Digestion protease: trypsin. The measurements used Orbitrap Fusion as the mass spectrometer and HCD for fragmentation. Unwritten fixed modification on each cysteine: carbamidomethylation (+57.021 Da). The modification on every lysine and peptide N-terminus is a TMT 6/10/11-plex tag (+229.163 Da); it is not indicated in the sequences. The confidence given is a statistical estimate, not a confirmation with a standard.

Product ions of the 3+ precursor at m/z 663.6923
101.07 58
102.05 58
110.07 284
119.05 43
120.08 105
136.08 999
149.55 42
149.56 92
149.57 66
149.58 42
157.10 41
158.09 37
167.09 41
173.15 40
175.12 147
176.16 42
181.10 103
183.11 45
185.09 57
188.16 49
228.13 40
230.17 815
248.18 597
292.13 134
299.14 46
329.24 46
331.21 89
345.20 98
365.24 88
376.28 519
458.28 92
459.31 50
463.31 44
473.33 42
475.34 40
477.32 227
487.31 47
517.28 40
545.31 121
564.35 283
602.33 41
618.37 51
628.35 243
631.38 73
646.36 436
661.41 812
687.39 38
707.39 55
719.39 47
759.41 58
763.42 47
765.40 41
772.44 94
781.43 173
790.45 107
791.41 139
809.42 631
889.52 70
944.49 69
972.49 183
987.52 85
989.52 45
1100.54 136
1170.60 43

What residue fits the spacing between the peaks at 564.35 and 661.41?
Gap 97.06: proline (P), residue mass 97.05.

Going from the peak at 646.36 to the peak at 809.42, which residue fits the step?
Observed difference: 163.06. Matching residue: tyrosine (Y). Residue mass: 163.06.

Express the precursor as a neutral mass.
1988.055 Da, i.e. (m/z − 1.00728) × 3.

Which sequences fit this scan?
{"DLSTYYQVEPSTK": "99%"}

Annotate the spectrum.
{"immonium Q": 101.07, "immonium E": 102.05, "immonium Y": 136.08, "int PS-CO": 157.10, "int PS": 185.09, "int QV": 228.13, "cleaved tag": 230.17, "int YQ": 292.13, "y_4^2": 331.21, "b_1": 345.20, "y_1": 376.28, "b_2": 458.28, "y_2-H2O": 459.31, "y_2": 477.32, "b_3": 545.31, "y_3": 564.35, "a_4": 618.37, "b_4-H2O": 628.35, "b_4": 646.36, "y_4": 661.41, "y_5-H2O": 772.44, "a_5": 781.43, "y_5": 790.45, "b_5-H2O": 791.41, "b_5": 809.42, "y_6": 889.52, "a_6": 944.49, "b_6": 972.49, "b_7": 1100.54}

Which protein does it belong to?
Ryanodine receptor 2 (A0A4X1UPM2), residues 1526 to 1538; it is shared, with other genes numbering 13.

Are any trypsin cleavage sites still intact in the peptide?
None.

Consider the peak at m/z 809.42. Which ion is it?
Identity of m/z 809.42: b_5 - the first 5 residues (DLSTY), charge 1+.

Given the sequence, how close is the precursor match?
Compared with the calculated m/z (663.6909), the error amounts to +2.1 ppm.